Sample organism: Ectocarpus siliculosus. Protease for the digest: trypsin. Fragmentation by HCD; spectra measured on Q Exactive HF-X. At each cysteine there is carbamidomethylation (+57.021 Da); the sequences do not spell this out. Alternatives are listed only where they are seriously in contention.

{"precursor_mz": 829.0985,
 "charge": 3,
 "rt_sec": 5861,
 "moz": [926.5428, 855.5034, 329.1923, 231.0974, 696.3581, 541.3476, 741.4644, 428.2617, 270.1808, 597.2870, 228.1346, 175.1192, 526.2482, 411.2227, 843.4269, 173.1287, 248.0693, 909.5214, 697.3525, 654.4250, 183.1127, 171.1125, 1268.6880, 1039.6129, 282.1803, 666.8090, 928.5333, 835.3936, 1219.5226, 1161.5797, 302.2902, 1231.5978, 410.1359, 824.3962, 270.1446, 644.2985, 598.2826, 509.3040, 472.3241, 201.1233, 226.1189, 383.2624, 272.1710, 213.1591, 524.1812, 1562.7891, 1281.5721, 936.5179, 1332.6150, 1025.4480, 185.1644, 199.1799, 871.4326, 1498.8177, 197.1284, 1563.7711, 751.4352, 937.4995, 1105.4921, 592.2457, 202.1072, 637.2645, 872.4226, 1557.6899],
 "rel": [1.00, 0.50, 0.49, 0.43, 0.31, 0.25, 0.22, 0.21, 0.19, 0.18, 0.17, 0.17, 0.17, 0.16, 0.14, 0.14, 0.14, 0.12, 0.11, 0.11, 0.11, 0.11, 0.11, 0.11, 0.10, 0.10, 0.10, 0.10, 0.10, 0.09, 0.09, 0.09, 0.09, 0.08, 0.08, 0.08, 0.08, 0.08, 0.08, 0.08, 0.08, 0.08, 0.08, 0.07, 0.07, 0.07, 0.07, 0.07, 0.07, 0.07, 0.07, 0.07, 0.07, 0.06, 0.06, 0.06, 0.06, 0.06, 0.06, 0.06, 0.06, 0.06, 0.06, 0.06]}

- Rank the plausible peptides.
  GAVPAIEDAVFM[+15.9949]DNIANSILVGPR
Conf.: high

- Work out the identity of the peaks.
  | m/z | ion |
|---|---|
| 171.1125 | internal-AV |
| 173.1287 | internal-SI-CO |
| 175.1192 | y1 |
| 183.1127 | internal-SI-H2O |
| 185.1644 | internal-LV-CO |
| 197.1284 | internal-VP |
| 201.1233 | internal-SI |
| 213.1591 | internal-LV |
| 228.1346 | b3 |
| 270.1808 | internal-LVG |
| 272.1710 | y2 |
| 282.1803 | internal-PAI |
| 329.1923 | y3 |
| 383.2624 | internal-ILVG |
| 410.1359 | internal-FM[+15.9949]D |
| 411.2227 | internal-PAIE |
| 428.2617 | y4 |
| 509.3040 | b6 |
| 524.1812 | internal-FM[+15.9949]DN |
| 526.2482 | internal-PAIED |
| 541.3476 | y5 |
| 597.2870 | internal-PAIEDA |
| 654.4250 | y6 |
| 741.4644 | y7 |
| 855.5034 | y8 |
| 909.5214 | y9-NH3 |
| 926.5428 | y9 |
| 1039.6129 | y10 |
| 1268.6880 | y12 |
| 1332.6150 | b13 |
| 1562.7891 | y14 |

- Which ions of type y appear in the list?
  y1, y2, y3, y4, y5, y6, y7, y8, y9, y10, y12 and y14.

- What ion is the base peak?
  What appears at m/z 926.5428 is y9, namely the last 9 residues (ANSILVGPR), charge 1+.

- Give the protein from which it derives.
  Peptidase (Esi_0060_0115, D8LQV2), residues 155 to 178.